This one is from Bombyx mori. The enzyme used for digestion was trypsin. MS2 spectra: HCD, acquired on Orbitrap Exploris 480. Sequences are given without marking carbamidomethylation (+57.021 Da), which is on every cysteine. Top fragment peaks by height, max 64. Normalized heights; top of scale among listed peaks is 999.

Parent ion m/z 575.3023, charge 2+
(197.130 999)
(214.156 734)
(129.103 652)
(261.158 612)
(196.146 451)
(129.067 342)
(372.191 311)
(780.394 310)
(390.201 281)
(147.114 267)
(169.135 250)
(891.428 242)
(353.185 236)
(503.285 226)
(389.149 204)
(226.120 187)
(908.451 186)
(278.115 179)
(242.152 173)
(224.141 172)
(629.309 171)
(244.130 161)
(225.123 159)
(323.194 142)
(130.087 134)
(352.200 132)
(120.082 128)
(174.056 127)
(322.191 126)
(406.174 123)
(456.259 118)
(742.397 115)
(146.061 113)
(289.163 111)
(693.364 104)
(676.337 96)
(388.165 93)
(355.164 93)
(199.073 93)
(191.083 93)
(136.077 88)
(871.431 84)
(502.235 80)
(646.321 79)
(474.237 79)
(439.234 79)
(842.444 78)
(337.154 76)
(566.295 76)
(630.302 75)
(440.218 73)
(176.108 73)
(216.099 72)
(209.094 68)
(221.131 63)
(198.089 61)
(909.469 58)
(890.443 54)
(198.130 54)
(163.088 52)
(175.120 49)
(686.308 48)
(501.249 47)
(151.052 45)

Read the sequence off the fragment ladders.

From precursor m/z 575.3023 and charge 2+, the neutral mass comes to 1148.590 Da.

y series from the C-terminal end, starting value H2O + H+ (19.018):
y1 147.114: +128.096 = K
y2 261.158: +114.044 = N
y3 390.201: +129.043 = E
y4 503.285: +113.084 = L/I
y5 693.364: +190.079 = W(+3.99)
y6 780.394: +87.030 = S
y7 908.451: +128.057 = Q
Gap from the last y ion to MH+: 241.15 = a gap, perhaps L/I + Q

Sequence with mass gaps: [241.15 Da]QSW(kyn)LENK. Each L may be isoleucine.

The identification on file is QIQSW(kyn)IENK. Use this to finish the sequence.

241.15: QI, 241.143 by calculation
The peptide's calculated mass is 1148.583 Da.

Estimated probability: 0.90
Peak annotations: 129.10 = y1-18, 130.09 = y1-17, 147.11 = y1, 198.09 = int(QS-18), 214.16 = a2, 216.10 = int(QS), 224.14 = b2-18, 225.12 = b2-17, 242.15 = b2, 244.13 = y2-17, 261.16 = y2, 278.12 = int(SW(kyn)), 352.20 = b3-18, 353.19 = b3-17, 372.19 = y3-18, 388.17 = int(QSW(kyn)-18), 390.20 = y3, 406.17 = int(QSW(kyn)), 439.23 = b4-18, 440.22 = b4-17, 503.29 = y4, 566.30 = prec-18^2+, 629.31 = b5-18, 676.34 = y5-17, 693.36 = y5, 742.40 = b6-18, 780.39 = y6, 871.43 = b7-18, 890.44 = y7-18, 891.43 = y7-17, 908.45 = y7